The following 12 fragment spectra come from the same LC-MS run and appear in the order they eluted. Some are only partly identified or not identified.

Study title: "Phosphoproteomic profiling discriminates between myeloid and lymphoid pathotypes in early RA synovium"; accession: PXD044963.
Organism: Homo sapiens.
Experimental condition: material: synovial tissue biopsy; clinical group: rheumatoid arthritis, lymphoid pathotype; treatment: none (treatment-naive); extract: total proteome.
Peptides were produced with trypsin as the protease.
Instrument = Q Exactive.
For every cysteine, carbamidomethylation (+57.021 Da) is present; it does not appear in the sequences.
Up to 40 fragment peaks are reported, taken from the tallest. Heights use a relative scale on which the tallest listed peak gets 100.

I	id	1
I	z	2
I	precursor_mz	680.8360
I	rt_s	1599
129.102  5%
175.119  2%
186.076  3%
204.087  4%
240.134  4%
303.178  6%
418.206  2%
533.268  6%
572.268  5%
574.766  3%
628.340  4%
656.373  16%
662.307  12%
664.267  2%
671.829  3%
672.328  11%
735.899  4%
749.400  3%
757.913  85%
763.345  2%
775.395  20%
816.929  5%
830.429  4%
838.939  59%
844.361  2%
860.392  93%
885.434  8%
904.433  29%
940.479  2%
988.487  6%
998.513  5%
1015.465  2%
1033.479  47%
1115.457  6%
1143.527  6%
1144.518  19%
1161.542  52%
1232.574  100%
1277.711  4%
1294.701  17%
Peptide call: KAQQ(deam)ELEEQTR
Match confidence: very high
Other candidates: none in contention
Mods: deamidation on Q4; Theoretical neutral mass: 1359.6630 Da; Mass error: -4.1 ppm; Backbone bonds with an ion: 8 of 10; From protein: Moesin (MSN, P26038); Observed mass: 1359.657 Da
Annotated peaks: y1 (175.119); y4 (533.268); y5 (662.307); y6 (775.395); y7 (904.433); y8 (1033.479); y9 (1161.542); y10 (1232.574); y8-H2O (1015.465); y9-H2O (1143.527); y9-NH3 (1144.518); y9-H2O(2+) (572.268); precursor-H2O(2+) (671.829); precursor-NH3(2+) (672.328)

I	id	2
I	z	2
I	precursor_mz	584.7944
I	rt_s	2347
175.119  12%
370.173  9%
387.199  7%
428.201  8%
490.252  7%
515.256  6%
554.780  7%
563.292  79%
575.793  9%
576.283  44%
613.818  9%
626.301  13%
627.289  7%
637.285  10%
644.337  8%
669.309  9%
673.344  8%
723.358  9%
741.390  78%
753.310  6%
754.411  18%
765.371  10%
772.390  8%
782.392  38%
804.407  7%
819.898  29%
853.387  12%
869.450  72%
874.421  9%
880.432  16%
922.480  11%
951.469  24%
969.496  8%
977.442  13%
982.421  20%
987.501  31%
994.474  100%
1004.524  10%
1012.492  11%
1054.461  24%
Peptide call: (carb)-NNRPSGIPDR
Match confidence: moderate
Other candidates: none in contention
Observed mass: 1167.574 Da
Annotated peaks: y1 (175.119); y3 (387.199); y6 (644.337); y7 (741.390); b3 (428.201); b6 (669.309); b7 (782.392); b9 (994.474); y3-NH3 (370.173); b7-NH3 (765.371); b9-NH3 (977.442); precursor-H2O(2+) (575.793); precursor-NH3(2+) (576.283)

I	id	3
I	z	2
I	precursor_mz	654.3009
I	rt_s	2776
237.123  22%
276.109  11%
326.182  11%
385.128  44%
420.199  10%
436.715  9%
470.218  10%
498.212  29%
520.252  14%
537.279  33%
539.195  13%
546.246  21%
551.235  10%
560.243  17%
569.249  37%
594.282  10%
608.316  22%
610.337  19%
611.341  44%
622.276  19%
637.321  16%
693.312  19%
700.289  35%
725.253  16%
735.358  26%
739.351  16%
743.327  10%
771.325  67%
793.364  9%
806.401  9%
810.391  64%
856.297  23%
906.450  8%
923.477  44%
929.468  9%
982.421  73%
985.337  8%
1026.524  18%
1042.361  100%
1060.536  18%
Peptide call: SCHLAMAPNHAV
Match confidence: very high
Other candidates: none in contention
Mods: only the fixed ones; Theoretical neutral mass: 1306.5911 Da; Mass error: -2.9 ppm; Backbone bonds with an ion: 8 of 11; From protein: Lactotransferrin (LTF, P02788); Observed mass: 1306.587 Da
Annotated peaks: y3 (326.182); y5 (537.279); y6 (608.316); y7 (739.351); y8 (810.391); y9 (923.477); y10 (1060.536); b3 (385.128); b4 (498.212); b5 (569.249); b6 (700.289); b7 (771.325); b9 (982.421); b10(2+) (560.243); y5-NH3 (520.252); y8-NH3 (793.364); y9-NH3 (906.450); b5-H2O (551.235); a4 (470.218); a7 (743.327); internal APNH (420.199)

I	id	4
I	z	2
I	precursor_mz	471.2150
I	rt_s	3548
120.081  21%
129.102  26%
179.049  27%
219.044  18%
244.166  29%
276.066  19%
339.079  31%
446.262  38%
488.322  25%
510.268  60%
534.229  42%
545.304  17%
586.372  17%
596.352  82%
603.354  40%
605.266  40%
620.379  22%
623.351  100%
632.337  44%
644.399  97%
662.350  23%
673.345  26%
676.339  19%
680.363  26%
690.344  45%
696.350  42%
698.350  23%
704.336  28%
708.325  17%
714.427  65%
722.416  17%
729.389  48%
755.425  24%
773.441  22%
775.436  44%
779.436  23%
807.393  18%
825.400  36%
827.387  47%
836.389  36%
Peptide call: KVFLDCC
Match confidence: low
Other candidates: none in contention
Observed mass: 940.415 Da
Annotated peaks: y1 (179.049); y2 (339.079); b4 (488.322); b5 (603.354); imm(F) (120.081)

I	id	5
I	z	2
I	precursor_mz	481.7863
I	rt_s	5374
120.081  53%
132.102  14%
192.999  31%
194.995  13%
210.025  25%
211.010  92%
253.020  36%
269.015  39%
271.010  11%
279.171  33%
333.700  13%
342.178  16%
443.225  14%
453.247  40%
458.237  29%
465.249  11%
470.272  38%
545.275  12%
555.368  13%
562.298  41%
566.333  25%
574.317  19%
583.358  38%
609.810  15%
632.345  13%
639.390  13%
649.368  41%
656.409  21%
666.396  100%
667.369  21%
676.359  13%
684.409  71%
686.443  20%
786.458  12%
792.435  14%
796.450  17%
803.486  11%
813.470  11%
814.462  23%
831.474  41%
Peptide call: KLNNLTFL
Match confidence: very high
Other candidates: none in contention
Mods: none; Theoretical neutral mass: 961.5597 Da; Mass error: -1.7 ppm; Backbone bonds with an ion: 4 of 7; From protein: Mimecan (OGN, P20774); Observed mass: 961.558 Da
Annotated peaks: y1 (132.102); y2 (279.171); b4 (470.272); b5 (583.358); b6 (684.409); b7 (831.474); b4-NH3 (453.247); b5-NH3 (566.333); b6-H2O (666.396); b6-H2O(2+) (333.700); b7-H2O (813.470); a6 (656.409); internal LNN (342.178); internal NNLT (443.225); imm(F) (120.081)

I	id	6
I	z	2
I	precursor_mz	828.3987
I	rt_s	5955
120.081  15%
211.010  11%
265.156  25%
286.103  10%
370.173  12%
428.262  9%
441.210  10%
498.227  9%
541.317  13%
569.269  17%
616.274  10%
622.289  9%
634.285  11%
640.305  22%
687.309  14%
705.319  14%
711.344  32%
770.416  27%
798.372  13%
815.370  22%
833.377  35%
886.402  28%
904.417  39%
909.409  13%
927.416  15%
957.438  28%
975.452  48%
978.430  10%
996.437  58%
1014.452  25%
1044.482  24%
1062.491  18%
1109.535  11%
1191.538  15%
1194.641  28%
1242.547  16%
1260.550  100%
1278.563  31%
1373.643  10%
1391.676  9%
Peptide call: YTPSGQAGAAASESLFV
Match confidence: very high
Other candidates: none in contention
Mods: none; Theoretical neutral mass: 1654.7839 Da; Mass error: -0.6 ppm; Backbone bonds with an ion: 10 of 16; From protein: Fructose-bisphosphate aldolase A (ALDOA, P04075); Observed mass: 1654.783 Da
Annotated peaks: y2 (265.156); y15 (1391.676); b6 (634.285); b7 (705.319); b9 (833.377); b10 (904.417); b11 (975.452); b12 (1062.491); b13 (1191.538); b14 (1278.563); b6-H2O (616.274); b7-H2O (687.309); b9-H2O (815.370); b10-H2O (886.402); b11-H2O (957.438); b12-H2O (1044.482); b14-H2O (1260.550); b15-H2O (1373.643); internal PSGQ (370.173); internal PSGQA (441.210); imm(F) (120.081)

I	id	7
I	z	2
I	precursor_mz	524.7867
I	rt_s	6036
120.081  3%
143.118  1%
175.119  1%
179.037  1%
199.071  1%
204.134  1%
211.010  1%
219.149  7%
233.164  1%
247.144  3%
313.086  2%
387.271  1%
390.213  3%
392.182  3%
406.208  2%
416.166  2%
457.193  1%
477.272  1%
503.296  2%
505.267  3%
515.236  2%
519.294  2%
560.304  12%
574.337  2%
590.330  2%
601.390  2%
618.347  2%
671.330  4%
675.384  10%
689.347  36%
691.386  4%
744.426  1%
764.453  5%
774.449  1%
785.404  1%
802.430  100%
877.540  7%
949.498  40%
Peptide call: VFLEN(deam)GQIK
Match confidence: moderate
Other candidates: VFLENGQ(deam)IK [very low]
From protein: FERM and PDZ domain-containing protein 3 (FRMPD3, Q5JV73); Observed mass: 1047.559 Da
Annotated peaks (best match): y5 (560.304); y6 (689.347); y7 (802.430); y8 (949.498); b2 (247.144); y6-H2O (671.330); y7-NH3 (785.404); a2 (219.149); imm(F) (120.081)

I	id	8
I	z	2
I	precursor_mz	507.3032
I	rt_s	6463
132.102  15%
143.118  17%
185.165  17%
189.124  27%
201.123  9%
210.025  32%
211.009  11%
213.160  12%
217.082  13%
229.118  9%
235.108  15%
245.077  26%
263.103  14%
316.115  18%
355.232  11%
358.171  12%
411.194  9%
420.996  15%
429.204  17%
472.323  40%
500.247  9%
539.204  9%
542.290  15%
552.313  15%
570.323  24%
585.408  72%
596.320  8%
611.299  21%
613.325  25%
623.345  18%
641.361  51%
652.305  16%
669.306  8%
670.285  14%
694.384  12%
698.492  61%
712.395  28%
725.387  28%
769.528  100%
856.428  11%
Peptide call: N(deam)EALIALLR
Match confidence: high
Other candidates: none in contention
Mods: deamidation on N1; Theoretical neutral mass: 1012.5917 Da; Mass error: +0.1 ppm; Backbone bonds with an ion: 5 of 8; From protein: Plastin-2 (LCP1, P13796); Observed mass: 1012.592 Da
Annotated peaks: y4 (472.323); y5 (585.408); y6 (698.492); y7 (769.528); b2 (245.077); b3 (316.115); b4 (429.204); b5 (542.290); b6 (613.325); b4-H2O (411.194); a2 (217.082)

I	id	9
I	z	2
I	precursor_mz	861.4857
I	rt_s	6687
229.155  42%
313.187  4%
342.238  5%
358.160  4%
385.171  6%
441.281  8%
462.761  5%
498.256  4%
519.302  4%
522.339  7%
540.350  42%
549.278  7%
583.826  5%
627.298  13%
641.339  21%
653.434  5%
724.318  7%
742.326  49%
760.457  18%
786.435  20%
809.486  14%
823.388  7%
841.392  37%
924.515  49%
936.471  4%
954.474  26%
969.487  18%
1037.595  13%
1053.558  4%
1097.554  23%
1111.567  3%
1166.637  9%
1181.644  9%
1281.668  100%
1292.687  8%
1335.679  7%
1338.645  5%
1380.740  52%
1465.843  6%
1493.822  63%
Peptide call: LAQKVPTADLEDVLPL
Match confidence: very high
Other candidates: none in contention
Mods: none; Theoretical neutral mass: 1720.9611 Da; Mass error: -2.5 ppm; Backbone bonds with an ion: 10 of 15; From protein: Vitamin D-binding protein (GC, P02774); Observed mass: 1720.957 Da
Annotated peaks: y2 (229.155); y3 (342.238); b3 (313.187); b4 (441.281); b5 (540.350); b8 (809.486); b9 (924.515); b9(2+) (462.761); b10 (1037.595); b10(2+) (519.302); b11 (1166.637); b11(2+) (583.826); b12 (1281.668); b12(2+) (641.339); b13 (1380.740); b14 (1493.822); b5-H2O (522.339); internal DLE (358.160); internal PTAD (385.171); internal PTADL (498.256); internal PTADLE (627.298)

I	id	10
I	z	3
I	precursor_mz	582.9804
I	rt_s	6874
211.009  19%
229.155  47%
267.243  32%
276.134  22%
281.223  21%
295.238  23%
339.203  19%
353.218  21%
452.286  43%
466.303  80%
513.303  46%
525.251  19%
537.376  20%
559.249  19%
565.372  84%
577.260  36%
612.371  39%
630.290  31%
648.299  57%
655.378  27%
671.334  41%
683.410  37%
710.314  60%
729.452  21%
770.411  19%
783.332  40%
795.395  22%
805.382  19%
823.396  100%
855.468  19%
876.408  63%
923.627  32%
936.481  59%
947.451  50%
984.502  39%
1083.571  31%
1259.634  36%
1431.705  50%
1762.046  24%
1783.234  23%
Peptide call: TAFQEALDAAGDKLVVV
Match confidence: high
Other candidates: none in contention
Mods: none; Theoretical neutral mass: 1745.9200 Da; Mass error: -0.3 ppm; Backbone bonds with an ion: 6 of 16; From protein: Thioredoxin (TXN, P10599); Observed mass: 1745.919 Da
Annotated peaks: y7 (729.452); b5 (577.260); b6 (648.299); b8 (876.408); b9 (947.451); b14 (1431.705); b5-H2O (559.249); b6-H2O (630.290)

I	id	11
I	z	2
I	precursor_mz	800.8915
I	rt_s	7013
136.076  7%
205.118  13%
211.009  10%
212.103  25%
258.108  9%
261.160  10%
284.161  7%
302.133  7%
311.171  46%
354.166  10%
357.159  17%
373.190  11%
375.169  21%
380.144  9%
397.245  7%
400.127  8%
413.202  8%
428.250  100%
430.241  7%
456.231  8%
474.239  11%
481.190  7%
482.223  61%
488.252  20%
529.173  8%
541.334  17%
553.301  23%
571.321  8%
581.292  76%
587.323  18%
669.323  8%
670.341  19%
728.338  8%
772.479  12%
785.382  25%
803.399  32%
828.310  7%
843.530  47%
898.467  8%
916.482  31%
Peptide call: LTCLVTDLTTYDSV
Match confidence: high
Other candidates: none in contention
Mods: only the fixed ones; Theoretical neutral mass: 1599.7702 Da; Mass error: -1.1 ppm; Backbone bonds with an ion: 6 of 13; Observed mass: 1599.768 Da
Annotated peaks: y2 (205.118); b3 (375.169); b4 (488.252); b5 (587.323); b7 (803.399); b8 (916.482); y3-H2O (302.133); b3-H2O (357.159); b7-H2O (785.382); b8-H2O (898.467); internal CLV (373.190); internal TYD (380.144); internal TCLV (474.239); internal TTYD (481.190); imm(Y) (136.076)

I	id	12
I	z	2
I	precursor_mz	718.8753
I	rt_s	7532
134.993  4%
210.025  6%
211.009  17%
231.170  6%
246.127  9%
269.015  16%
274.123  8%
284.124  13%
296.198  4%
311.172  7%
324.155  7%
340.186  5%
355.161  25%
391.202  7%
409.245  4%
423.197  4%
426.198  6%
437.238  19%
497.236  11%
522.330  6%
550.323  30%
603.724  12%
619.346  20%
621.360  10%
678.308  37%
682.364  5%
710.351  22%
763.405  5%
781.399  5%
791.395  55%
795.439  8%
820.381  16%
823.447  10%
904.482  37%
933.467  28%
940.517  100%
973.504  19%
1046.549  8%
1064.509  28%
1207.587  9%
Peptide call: AAPGEAPPELLCLV
Match confidence: high
Other candidates: none in contention
Mods: only the fixed ones; Theoretical neutral mass: 1435.7381 Da; Mass error: -1.4 ppm; Backbone bonds with an ion: 6 of 13; From protein: Tapasin (TAPBP, O15533); Observed mass: 1435.736 Da
Annotated peaks: y2 (231.170); y3 (391.202); y8 (940.517); b5 (426.198); b6 (497.236); b9 (820.381); b10 (933.467); b11 (1046.549); internal PGE (284.124); internal PPE (324.155); internal PEL (340.186); internal APGE (355.161); internal PPEL (437.238); internal PPELL (550.323); internal PPELLC (710.351)